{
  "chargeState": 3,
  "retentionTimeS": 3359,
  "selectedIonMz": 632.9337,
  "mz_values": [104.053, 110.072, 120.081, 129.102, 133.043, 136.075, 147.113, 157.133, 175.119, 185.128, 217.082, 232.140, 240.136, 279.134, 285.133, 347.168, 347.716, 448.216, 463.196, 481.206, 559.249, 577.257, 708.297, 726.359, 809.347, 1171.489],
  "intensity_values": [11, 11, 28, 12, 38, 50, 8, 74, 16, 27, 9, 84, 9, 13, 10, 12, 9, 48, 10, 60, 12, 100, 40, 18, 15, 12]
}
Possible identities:
#1 AIFHEGAC(cam)SDTMETDGR, very strong
PTMs: carbamidomethylation on C8
Precursor error: +0.8 ppm
Peaks accounted for: 104.053 [Imm-M], 110.072 [Imm-H], 120.081 [Imm-F], 133.043 [Imm-C(cam)], 157.133 [a2], 175.119 [y1], 185.128 [b2], 217.082 [internal DT], 232.140 [y2], 285.133 [internal FH], 347.168 [y3], 448.216 [y4], 559.249 [y5-18], 577.257 [y5], 708.297 [y6], 726.359 [b7], 809.347 [y7], 1171.489 [b11-18]

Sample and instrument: Digestion protease: trypsin. Which instrument and fragmentation? Q Exactive HF and HCD.